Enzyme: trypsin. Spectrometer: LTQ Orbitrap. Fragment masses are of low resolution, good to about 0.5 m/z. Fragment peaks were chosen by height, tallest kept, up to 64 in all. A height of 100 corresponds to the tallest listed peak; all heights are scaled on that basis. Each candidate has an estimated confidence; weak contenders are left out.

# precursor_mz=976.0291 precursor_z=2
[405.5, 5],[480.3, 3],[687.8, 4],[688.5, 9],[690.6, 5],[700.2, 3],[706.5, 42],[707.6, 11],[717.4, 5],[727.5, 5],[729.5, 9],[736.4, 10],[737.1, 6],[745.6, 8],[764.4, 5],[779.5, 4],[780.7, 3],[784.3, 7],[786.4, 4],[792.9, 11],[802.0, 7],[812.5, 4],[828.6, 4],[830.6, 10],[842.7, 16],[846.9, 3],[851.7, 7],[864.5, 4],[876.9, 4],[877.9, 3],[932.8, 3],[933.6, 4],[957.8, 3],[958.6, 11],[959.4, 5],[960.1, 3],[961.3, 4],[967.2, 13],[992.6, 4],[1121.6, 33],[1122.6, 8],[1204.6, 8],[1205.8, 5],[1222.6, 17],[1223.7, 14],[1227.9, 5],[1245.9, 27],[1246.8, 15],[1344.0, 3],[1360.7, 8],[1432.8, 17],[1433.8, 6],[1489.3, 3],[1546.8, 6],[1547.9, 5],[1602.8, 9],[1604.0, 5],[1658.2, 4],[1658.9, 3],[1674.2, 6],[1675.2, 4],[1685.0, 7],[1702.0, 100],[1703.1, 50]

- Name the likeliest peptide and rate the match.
  R[Label:13C(6)]LEGEDSAQETPIGLVPK[Label:13C(6)]
Assignment confidence: 0.99

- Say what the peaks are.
  m/z 1702.0: b16
m/z 1703.1: b16 13C
m/z 706.5: b6
m/z 1121.6: b10
m/z 1245.9: y12
m/z 1222.6: b11
m/z 1432.8: b13
m/z 1246.8: y12 13C
m/z 1223.7: b11 13C
m/z 967.2: parent-H2O^2
m/z 707.6: b6 13C
m/z 830.6: y8
m/z 736.4: y14-H2O^2 or b14-H2O^2
m/z 729.5: y7
m/z 688.5: b6-H2O
m/z 1602.8: b15
m/z 1204.6: b11-H2O
m/z 1360.7: y13
m/z 1122.6: b10 13C
m/z 1685.0: b16-NH3
m/z 1546.8: y15
m/z 1433.8: b13 13C
m/z 405.5: b3
m/z 1205.8: b11-H2O 13C
m/z 1604.0: b15 13C
m/z 1547.9: y15 13C
m/z 992.6: b9
m/z 864.5: b8
m/z 812.5: y8-H2O
m/z 1658.9: y16-NH3
m/z 480.3: y9^2

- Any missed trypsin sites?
  Missed cleavages: none.

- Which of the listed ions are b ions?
  b3, b6, b8, b9, b10, b11, b13, b15 and b16.

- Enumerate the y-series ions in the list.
  y7, y8, y9, y12, y13 and y15.